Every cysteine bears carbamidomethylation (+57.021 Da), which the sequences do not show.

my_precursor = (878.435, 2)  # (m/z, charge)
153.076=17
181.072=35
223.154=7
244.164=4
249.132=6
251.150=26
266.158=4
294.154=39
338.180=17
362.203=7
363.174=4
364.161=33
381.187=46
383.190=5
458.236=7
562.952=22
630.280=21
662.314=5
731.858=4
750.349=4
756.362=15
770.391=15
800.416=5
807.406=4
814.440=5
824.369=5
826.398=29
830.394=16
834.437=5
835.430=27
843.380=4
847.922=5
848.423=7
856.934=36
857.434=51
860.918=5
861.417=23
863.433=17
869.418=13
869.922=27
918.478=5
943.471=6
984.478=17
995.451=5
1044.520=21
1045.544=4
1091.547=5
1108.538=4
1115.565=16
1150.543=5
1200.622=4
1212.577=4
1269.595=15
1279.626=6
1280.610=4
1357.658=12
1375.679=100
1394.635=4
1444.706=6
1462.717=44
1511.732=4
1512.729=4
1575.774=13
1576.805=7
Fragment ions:
458.236,y4
630.280,y6 +GD
830.394,y8 +TV
943.471,y9 +L
1044.520,y10 +T
1115.565,y11 +A
1375.679,y13 +PY
1462.717,y14 +S
731.858,y14(2+)
1575.774,y15 +L
181.072,b1 +(carb)-H
294.154,b2 +L
381.187,b3 +S
1357.658,y13-H2O
1444.706,y14-H2O
363.174,b3-H2O
1280.610,b12-H2O
153.076,a1
266.158,a2
869.418,precursor-H2O(2+)
869.922,precursor-NH3(2+)
Candidate: (carb)-HLSPYATLTVGDSSHK - near certain, 99%
PTMs: carbamylation on the N-terminus | Calculated monoisotopic mass: 1754.8588 Da | Bonds covered: 9 of 15 | Source protein: Extended synaptotagmin-1 (ESYT1, Q9BSJ8) | Protein positions: 818-833 | Protein's organism: Homo sapiens

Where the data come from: Taxon: Homo sapiens. Experimental condition: strain: NB4; material: cells; medium: RPMI-1640; method: label-free nanoLC-MS/MS, Q Exactive, Top10 HCD. Peptides were produced with trypsin as the protease. Fragmented using HCD.